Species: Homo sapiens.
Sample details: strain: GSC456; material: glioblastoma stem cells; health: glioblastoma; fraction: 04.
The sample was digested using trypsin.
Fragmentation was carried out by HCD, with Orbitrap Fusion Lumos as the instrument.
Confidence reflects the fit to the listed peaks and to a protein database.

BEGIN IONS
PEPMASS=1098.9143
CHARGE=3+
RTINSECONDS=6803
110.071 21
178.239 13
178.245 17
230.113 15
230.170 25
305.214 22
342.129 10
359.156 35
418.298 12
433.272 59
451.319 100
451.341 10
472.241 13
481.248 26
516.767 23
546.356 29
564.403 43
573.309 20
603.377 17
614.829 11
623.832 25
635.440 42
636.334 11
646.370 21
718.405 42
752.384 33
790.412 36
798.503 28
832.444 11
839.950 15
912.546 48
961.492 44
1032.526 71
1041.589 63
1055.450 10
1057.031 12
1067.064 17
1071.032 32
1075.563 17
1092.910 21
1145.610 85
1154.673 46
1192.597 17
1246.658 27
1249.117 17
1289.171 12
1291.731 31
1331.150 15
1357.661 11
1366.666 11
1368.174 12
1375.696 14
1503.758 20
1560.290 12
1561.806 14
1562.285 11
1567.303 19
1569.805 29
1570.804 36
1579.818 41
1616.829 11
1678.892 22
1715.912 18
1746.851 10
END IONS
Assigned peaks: 451.32 [y1 +K[TMTpro]] | 564.40 [y2 +L] | 635.44 [y3 +A] | 798.50 [y4 +Y] | 912.55 [y5 +N] | 1041.59 [y6 +E] | 1154.67 [y7 +L] | 1291.73 [y8 +H] | 646.37 [y8++] | 1579.82 [y11 +GC[Carbamidomethyl]A] | 790.41 [y11++] | 1678.89 [y12 +V] | 839.95 [y12++] | 1075.56 [y16++] | 1289.17 [y20++] | 433.27 [b1 +[TMTpro]-Q] | 546.36 [b2 +L] | 603.38 [b3 +G] | 718.41 [b4 +D] | 832.44 [b5 +N] | 961.49 [b6 +E] | 1032.53 [b7 +A] | 1145.61 [b8 +I] | 1246.66 [b9 +T] | 1503.76 [b11 +QE] | 1616.83 [b12 +I] | 1715.91 [b13 +V] | 1071.03 [b17++] | 1249.12 [b20++ +LEN] | 1561.81 [y11-H2O] | 1366.67 [y22-NH3++] | 1357.66 [b22-NH3++] | 1092.91 [parent-H2O+++] | 230.11 [int. TQ] | 359.16 [int. TQE] | 472.24 [int. ITQE] | 110.07 [imm H] | 305.21 [cleaved tag]
Leading candidate: [TMTpro]-QLGDNEAITQEIVGC[Carbamidomethyl]AHLENYALK[TMTpro] 99%
Mods: a TMTpro tag on the N-terminus, carbamidomethylation on C15 and a TMTpro tag on K24
Calculated mass: 3293.7211 Da
Matched intensity: 73%
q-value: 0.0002
Residues whose order the peaks leave open: Q10-E11, G14-A16